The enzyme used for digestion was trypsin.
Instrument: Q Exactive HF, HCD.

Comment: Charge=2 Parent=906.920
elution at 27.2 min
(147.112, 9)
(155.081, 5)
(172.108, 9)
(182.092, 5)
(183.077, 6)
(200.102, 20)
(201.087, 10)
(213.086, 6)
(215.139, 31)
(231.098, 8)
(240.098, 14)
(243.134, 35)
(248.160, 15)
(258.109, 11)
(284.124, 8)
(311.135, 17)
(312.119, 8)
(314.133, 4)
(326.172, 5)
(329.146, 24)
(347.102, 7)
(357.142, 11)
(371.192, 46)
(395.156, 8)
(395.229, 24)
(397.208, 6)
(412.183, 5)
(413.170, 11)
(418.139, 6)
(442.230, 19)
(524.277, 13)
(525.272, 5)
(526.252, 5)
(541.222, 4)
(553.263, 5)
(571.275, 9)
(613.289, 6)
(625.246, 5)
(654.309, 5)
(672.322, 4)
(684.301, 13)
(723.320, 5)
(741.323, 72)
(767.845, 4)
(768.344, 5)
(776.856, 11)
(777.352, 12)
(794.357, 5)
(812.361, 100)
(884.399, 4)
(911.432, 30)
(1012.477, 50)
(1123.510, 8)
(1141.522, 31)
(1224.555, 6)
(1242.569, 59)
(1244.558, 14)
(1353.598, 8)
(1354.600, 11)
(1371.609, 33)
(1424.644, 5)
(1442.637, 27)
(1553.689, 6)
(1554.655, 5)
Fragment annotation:
147.112 → y1
172.108 → internal QA-CO
183.077 → internal AE-H2O
200.102 → internal QA
201.087 → internal AE
213.086 → internal ET-H2O
215.139 → a2
231.098 → internal ET
240.098 → internal EQ-H2O
243.134 → b2
248.160 → y2
258.109 → internal EQ
311.135 → internal EQA-H2O
329.146 → internal EQA
347.102 → internal GC(cam)E
371.192 → b3
395.229 → y3
418.139 → internal AGC(cam)E
442.230 → b4
524.277 → y4
553.263 → b5-H2O
571.275 → b5
654.309 → b6-H2O
672.322 → b6
684.301 → y5
723.320 → y6-H2O
741.323 → y6
776.856 → y14-H2O^2+
777.352 → y14-NH3^2+
794.357 → y7-H2O
812.361 → y7
884.399 → b8-H2O
911.432 → y8
1012.477 → y9
1123.510 → y10-H2O
1141.522 → y10
1224.555 → y11-H2O
1242.569 → y11
1353.598 → y12-H2O
1354.600 → y12-H2O isotope
1371.609 → y12
1424.644 → y13-H2O
1442.637 → y13
1553.689 → y14-NH3
Best hit: LEQAETETVAGC(cam)EFTK (99%)
Modifications: carbamidomethylation on C12
Molecular formula: C76H121N19O30S
Calculated monoisotopic mass: 1811.8247 Da
Order taken from the database: L1-E2